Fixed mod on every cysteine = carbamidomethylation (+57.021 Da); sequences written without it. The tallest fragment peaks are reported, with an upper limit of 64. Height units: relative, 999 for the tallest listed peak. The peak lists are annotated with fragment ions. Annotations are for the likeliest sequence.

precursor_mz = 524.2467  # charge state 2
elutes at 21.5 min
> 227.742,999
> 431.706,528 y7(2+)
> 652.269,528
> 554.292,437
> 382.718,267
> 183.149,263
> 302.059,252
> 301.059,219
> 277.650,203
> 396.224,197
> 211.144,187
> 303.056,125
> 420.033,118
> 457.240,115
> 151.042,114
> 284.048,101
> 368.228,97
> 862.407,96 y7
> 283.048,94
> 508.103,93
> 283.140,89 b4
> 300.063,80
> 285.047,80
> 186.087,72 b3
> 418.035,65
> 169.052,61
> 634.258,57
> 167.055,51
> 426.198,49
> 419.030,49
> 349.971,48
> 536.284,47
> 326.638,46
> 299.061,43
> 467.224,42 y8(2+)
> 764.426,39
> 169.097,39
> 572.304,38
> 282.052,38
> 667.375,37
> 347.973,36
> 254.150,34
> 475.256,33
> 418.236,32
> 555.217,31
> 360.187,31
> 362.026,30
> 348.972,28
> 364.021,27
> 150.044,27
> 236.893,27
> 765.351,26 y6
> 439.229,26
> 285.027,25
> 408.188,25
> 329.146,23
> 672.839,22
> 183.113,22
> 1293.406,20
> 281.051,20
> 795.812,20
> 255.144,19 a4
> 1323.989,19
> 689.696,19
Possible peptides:
1. GGAPAQFEDR | good
Modifications: none
Theoretical neutral mass: 1046.4781 Da
Precursor mass error: +0.7 ppm
Bonds covered: 3 of 9
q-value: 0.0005
Precursor neutral mass: 1046.479 Da
Residues the ladder does not order: A5-R10

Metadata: The protein sample was treated with trypsin for digestion. The fragments were produced by HCD.